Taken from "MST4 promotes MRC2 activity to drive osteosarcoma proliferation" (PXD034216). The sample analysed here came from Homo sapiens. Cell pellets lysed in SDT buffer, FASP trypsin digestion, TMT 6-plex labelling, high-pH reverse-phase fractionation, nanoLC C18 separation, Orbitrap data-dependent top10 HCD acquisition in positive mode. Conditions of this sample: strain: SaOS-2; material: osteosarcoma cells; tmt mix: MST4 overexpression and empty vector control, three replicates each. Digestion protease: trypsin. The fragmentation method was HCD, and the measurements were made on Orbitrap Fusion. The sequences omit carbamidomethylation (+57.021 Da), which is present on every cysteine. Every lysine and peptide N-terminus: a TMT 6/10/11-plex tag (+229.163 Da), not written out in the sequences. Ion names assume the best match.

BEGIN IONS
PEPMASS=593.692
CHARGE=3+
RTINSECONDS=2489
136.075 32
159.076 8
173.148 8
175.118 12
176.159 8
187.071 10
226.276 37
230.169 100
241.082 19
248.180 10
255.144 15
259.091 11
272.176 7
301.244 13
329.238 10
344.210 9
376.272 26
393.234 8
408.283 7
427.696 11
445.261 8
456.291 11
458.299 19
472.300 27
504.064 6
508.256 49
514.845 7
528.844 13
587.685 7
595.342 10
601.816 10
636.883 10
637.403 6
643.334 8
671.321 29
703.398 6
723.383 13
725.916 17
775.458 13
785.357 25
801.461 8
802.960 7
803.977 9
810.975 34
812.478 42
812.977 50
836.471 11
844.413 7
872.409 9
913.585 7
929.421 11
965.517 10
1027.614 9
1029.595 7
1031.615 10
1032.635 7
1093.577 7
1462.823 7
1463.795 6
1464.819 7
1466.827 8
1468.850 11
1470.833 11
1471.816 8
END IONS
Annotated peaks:
376.272: y1 +K
723.383: y4 +ESM
836.471: y5 +L
965.517: y6 +E
1093.577: y7 +Q
725.916: y8++ +K
329.238: b1 +V
472.300: b4++ +KQE
528.844: b5++ +L
636.883: b7++ +ES
301.244: a1
587.685: precursor-H2O+++
230.169: cleaved tag
Plausible peptides:
- VKQELESMK (99%)
Modifications: only the fixed ones | Chemical formula: C70[13C]12H142N15[15N]3O22S | Cleavages seen: 7 of 8 | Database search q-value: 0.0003 | From protein: ELKS/Rab6-interacting/CAST family member 1 (ERC1, Q8IUD2) | Residues: 884-892 | Protein's organism: Homo sapiens | Neutral mass: 1778.054 Da | Residues whose order the peaks leave open: E6-S7